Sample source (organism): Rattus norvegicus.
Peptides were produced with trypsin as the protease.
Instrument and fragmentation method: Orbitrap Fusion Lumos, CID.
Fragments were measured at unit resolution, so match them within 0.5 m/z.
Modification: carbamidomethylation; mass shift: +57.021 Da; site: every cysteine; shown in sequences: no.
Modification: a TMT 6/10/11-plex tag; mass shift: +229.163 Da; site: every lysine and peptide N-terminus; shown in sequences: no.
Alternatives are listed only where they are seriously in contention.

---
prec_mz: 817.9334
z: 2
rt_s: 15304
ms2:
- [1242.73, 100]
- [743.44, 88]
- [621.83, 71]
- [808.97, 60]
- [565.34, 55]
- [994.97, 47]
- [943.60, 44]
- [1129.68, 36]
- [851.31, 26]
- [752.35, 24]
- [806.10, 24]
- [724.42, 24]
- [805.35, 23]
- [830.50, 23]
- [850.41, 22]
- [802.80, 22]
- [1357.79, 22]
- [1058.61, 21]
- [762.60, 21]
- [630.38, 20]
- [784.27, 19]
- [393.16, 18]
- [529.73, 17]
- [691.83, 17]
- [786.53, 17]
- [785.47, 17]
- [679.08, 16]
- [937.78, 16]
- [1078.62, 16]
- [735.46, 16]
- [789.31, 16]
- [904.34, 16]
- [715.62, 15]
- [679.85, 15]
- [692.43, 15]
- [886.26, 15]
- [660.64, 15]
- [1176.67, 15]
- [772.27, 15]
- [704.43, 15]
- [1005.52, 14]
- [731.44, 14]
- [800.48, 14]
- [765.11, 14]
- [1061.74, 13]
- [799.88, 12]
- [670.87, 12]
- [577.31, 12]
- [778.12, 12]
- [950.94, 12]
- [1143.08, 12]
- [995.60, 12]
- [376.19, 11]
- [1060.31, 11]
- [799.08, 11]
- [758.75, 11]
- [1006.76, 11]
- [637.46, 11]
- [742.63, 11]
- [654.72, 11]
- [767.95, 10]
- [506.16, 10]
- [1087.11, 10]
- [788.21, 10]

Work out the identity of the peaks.
b(9)+ 1242.73; p-H2O++ 808.97; b(6)+ 943.60; b(8)+ 1129.68; y(7)+ 805.35; b(5)+ 830.50; b(10)+ 1357.79; b(7)+ 1058.61; b(3)+ 630.38; y(3)+ 393.16; y(8)+ 904.34; y(6)+ 692.43; y(9)+ 1005.52; b(4)+ 731.44; y(5)+ 577.31; y(4)+ 506.16

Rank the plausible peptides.
TLWTVLDAIDQM
Posterior probability: 0.99

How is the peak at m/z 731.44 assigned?
m/z 731.44 is assigned as b(4)+, that is, the first 4 residues (TLWT), charge 1+.